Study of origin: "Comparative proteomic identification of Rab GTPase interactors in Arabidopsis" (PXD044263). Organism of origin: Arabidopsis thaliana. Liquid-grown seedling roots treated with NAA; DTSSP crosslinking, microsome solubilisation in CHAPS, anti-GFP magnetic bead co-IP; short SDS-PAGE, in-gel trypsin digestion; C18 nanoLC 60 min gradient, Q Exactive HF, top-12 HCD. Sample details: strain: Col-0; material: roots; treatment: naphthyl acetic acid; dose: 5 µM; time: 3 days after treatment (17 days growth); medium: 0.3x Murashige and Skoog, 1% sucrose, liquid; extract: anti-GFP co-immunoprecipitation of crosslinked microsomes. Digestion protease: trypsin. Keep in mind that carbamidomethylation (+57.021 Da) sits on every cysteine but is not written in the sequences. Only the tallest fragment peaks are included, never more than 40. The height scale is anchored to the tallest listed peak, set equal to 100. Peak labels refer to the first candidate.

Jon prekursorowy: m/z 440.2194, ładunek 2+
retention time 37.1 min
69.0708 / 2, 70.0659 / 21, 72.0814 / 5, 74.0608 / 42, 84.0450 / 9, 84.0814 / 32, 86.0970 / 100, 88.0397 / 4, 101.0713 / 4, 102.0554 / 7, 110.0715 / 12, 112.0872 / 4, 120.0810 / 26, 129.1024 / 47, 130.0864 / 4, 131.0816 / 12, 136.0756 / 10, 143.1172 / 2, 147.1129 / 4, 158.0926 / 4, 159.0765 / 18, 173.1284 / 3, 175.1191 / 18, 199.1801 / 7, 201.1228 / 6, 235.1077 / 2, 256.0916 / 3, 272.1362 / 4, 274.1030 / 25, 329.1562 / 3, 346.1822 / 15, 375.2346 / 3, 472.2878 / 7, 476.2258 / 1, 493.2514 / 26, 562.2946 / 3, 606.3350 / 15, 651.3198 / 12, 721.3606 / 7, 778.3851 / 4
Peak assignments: 86.0970 = imm. L/I, 74.0608 = a1, 493.2514 = y4, 120.0810 = imm. F, 274.1030 = b3, 159.0765 = b2, 175.1191 = y1, 346.1822 = y3, 606.3350 = y5, 131.0816 = a2, 721.3606 = y6, 158.0926 = y1-17, 112.0872 = imm. R-17, 88.0397 = imm. D, 778.3851 = y7, 272.1362 = y2-17, 256.0916 = b3-18, 329.1562 = y3-17, 476.2258 = y4-17
What it could be:
  TGDLFGNR | 99%
PTMs: none; Calculated monoisotopic mass: 878.4246 Da; Precursor error: -0.4 ppm; Share of listed intensity explained: 62%; Cleavages seen: 6 of 7; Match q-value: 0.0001; Measured neutral mass: 878.424 Da